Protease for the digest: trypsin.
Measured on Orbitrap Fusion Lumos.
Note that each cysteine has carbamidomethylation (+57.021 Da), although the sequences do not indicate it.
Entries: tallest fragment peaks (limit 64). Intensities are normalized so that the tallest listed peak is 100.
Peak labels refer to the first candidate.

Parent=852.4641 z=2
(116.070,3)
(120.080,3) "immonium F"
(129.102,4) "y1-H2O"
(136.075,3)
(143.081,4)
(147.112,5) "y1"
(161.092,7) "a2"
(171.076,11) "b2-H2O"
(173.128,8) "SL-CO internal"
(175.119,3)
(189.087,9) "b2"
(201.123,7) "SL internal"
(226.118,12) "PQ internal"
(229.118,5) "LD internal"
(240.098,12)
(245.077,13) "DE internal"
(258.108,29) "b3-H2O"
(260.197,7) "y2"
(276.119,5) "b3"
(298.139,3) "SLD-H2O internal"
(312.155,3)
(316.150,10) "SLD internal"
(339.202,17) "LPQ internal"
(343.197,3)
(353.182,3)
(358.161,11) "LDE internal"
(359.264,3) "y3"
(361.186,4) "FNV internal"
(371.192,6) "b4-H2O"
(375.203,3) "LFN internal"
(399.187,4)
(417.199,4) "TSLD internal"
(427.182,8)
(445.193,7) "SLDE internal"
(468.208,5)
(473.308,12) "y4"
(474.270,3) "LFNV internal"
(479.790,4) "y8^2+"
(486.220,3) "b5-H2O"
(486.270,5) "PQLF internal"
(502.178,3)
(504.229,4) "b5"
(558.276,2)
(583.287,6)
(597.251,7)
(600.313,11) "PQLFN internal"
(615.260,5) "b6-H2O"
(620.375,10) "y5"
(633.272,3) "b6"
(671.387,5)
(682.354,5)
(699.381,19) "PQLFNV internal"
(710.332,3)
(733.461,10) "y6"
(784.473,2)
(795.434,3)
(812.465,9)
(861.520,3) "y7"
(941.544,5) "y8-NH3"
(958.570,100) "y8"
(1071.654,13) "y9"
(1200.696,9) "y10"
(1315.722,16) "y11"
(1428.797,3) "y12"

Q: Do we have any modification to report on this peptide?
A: No, there is none to report.

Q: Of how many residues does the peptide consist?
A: 15 residues.

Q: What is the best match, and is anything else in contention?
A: STSLDELPQLFNVLK (prob. 99%)

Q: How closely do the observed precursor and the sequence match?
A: With a calculated m/z of 852.4644, the error comes to -0.3 ppm.

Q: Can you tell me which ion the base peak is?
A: It is y8 at m/z 958.570: the last 8 residues (PQLFNVLK), charge 1+.

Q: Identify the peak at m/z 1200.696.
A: At m/z 1200.696 the ion is y10, which denotes the last 10 residues (ELPQLFNVLK), charge 1+.